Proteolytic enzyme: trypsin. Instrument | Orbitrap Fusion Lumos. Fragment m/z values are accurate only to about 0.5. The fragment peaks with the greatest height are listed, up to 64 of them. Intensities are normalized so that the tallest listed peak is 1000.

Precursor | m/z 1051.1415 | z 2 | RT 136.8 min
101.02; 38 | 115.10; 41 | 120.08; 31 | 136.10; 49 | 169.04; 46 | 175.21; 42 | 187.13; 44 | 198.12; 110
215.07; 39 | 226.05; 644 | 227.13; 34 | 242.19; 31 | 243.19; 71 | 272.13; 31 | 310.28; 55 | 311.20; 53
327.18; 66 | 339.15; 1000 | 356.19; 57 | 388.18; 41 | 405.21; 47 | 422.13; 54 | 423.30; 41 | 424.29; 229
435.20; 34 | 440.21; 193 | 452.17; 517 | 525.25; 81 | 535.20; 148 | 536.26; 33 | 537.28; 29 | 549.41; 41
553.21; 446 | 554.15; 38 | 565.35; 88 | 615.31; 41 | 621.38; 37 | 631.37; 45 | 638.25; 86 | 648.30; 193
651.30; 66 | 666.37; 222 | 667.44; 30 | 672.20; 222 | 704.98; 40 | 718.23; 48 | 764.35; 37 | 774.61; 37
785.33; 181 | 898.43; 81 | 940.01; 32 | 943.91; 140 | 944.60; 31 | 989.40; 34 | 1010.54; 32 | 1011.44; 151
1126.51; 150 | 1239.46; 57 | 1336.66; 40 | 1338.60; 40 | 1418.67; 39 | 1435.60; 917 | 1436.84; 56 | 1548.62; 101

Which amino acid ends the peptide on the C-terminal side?
Residue: valine (V).

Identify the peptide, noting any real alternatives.
ITPQLLPVIDLLIGNLGGRV
Confidence: 99%

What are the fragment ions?
187.13 a2, 215.07 b2, 388.18 y4, 422.13 b4-H2O, 440.21 b4, 525.25 a5, 535.20 b5-H2O, 553.21 b5, 554.15 b5 13C, 615.31 y6, 638.25 a6, 648.30 b6-H2O, 666.37 b6, 667.44 b6 13C, 672.20 y7, 718.23 y14++, 785.33 y8, 898.43 y9, 943.91 y18++, 1011.44 y10, 1126.51 y11, 1239.46 y12, 1338.60 y13, 1418.67 y14-NH3, 1435.60 y14, 1548.62 y15

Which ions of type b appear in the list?
b2, b4, b5 and b6.

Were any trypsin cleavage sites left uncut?
The count is 1, after R19.

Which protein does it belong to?
Uncharacterized protein (SPN3US_0013, G5DEA6), residues 150 to 169.